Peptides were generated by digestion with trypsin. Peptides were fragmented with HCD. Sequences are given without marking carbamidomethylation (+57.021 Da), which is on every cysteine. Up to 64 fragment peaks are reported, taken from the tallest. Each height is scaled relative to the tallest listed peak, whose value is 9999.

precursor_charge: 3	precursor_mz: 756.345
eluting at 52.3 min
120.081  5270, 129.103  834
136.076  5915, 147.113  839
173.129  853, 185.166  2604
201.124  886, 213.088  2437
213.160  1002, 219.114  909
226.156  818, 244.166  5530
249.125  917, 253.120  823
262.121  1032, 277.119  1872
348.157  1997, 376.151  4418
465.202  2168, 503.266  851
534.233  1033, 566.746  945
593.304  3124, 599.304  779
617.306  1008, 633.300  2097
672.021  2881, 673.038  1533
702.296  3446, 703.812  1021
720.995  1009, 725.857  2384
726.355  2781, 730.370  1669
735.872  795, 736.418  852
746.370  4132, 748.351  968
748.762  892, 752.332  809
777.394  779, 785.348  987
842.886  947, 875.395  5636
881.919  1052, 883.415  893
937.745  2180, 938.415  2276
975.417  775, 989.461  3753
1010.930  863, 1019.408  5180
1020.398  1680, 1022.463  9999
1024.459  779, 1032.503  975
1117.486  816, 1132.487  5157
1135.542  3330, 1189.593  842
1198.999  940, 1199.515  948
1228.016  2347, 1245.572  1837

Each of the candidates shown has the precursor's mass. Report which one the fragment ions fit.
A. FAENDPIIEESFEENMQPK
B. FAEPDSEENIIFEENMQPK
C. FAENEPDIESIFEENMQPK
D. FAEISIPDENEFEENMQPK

The peptide is FAEPDSEENIIFEENMQPK (B).

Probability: 99%
Ion assignments: imm(F) = 120.081; y1-H2O = 129.103; y1 = 147.113; b2 = 219.114; y2-H2O = 226.156; y2 = 244.166; b3 = 348.157; y4 = 503.266; y5 = 617.306; y12^2+ = 746.370; y7 = 875.395; b9 = 1019.408; y8 = 1022.463; b10 = 1132.487; y9 = 1135.542; b11 = 1245.572